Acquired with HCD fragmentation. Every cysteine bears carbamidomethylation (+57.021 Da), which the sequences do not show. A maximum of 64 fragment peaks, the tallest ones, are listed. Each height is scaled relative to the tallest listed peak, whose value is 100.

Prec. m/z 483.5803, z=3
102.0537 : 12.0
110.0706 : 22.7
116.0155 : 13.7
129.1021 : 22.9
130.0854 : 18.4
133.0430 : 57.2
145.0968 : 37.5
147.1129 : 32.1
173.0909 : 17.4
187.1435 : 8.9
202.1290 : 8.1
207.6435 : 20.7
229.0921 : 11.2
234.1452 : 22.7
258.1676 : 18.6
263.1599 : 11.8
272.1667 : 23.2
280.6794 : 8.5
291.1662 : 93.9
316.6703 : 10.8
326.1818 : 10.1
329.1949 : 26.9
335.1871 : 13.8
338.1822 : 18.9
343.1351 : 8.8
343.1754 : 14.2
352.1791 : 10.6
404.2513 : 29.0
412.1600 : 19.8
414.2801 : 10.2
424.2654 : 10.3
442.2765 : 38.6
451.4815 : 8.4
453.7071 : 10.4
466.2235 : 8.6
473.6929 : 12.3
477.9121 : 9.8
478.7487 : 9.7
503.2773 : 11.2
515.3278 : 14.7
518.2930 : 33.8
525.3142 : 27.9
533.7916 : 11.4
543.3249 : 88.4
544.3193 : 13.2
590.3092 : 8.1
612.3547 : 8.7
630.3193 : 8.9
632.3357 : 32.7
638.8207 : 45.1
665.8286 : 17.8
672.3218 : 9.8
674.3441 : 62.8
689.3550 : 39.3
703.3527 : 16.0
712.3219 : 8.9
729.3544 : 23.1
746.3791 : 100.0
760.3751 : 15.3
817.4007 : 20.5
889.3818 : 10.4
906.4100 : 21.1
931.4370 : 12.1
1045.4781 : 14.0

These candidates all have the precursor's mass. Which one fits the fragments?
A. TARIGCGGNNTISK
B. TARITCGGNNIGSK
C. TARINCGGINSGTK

Candidate B: TARITCGGNNIGSK. Matched b and y ion counts: 7 for A, 25 for B and 6 for C.

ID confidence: 0.99
Peak identities:
y1-H2O 129.1021
y1-NH3 130.0854
imm. C(cam) 133.0430
a2 145.0968
y1 147.1129
b2 173.0909
int. NN 229.0921
y2 234.1452
b5-H2O++ 263.1599
b5++ 272.1667
y3 291.1662
y6++ 316.6703
b3 329.1949
int. GGNN 343.1351
b6-H2O++ 343.1754
b6++ 352.1791
y4 404.2513
a4 414.2801
b4-H2O 424.2654
b4 442.2765
y9++ 453.7071
b9++ 466.2235
parent-NH3+++ 477.9121
a5 515.3278
y5 518.2930
b5-H2O 525.3142
b5 543.3249
y12-NH3++ 630.3193
y6 632.3357
y12++ 638.8207
y13-NH3++ 665.8286
y7-NH3 672.3218
y13++ 674.3441
y7 689.3550
b6 703.3527
y8-NH3 729.3544
y8 746.3791
b7 760.3751
b8 817.4007
y9-NH3 889.3818
y9 906.4100
b9 931.4370
b10 1045.4781